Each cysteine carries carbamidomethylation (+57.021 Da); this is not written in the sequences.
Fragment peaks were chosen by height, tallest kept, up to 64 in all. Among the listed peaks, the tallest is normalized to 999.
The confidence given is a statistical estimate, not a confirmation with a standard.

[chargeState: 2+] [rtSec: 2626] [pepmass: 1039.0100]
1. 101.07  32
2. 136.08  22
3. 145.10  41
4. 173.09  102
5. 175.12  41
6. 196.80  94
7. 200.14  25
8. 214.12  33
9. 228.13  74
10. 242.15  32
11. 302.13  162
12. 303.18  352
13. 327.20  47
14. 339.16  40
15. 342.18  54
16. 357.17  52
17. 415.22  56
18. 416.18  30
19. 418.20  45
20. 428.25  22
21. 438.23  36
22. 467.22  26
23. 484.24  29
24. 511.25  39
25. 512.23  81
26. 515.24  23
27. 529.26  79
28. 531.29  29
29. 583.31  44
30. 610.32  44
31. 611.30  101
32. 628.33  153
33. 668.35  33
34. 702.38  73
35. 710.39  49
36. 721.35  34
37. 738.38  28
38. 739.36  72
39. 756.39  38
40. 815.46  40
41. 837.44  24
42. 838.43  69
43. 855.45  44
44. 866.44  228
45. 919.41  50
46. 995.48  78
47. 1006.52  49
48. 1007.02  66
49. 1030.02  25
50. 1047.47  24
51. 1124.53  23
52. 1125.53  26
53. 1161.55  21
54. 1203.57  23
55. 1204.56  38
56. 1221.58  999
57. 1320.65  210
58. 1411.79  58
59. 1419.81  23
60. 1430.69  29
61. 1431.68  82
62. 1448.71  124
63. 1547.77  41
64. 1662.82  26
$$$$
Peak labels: 1221.58 is y10; 303.18 is y2; 866.44 is y7; 1320.65 is y11; 302.13 is b3; 628.33 is b6; 1448.71 is y12; 173.09 is b2; 611.30 is y10++; 1431.68 is y12-NH3; 512.23 is b5-NH3; 529.26 is b5; 995.48 is y8; 228.13 is LN internal; 739.36 is b7-NH3; 838.43 is b8-NH3; 415.22 is b4; 342.18 is NVQ internal; 357.17 is ELN internal; 327.20 is LNV internal; 418.20 is y3; 855.45 is b8; 610.32 is b6-H2O; 145.10 is a2; 175.12 is y1; 1547.77 is y13; 339.16 is ELN-H2O internal; 511.25 is b5-H2O; 1204.56 is y10-NH3; 756.39 is b7; 668.35 is y5; 214.12 is NV internal; 101.07 is immonium Q; 531.29 is y4; 1430.69 is y12-H2O; 738.38 is b7-H2O; 1125.53 is y9 isotope; 200.14 is LN-CO internal; 837.44 is b8-H2O; 1124.53 is y9; 1203.57 is y10-H2O
Proposed peptide: TAELNVQVPEEPTHLDQR isolated at M+1, probability 90%
Modified residues: none
Monoisotopic mass: 2075.0283 Da
Explained intensity: 81%
Bonds covered: 15 of 17
Protein match: Transport and Golgi organization protein 1 homolog (MIA3, Q5JRA6)
Precursor neutral mass: 2076.005 Da (M+1 peak)
Order not shown by the fragments: T1-A2, P12-T13

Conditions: The sample comes from Homo sapiens. Conditions of this sample: strain: HEK293; material: cells; extract: total proteome; method: SILAC labelling; fraction: 11. Digestion of the proteins employed trypsin. Tandem mass spectra were obtained by HCD.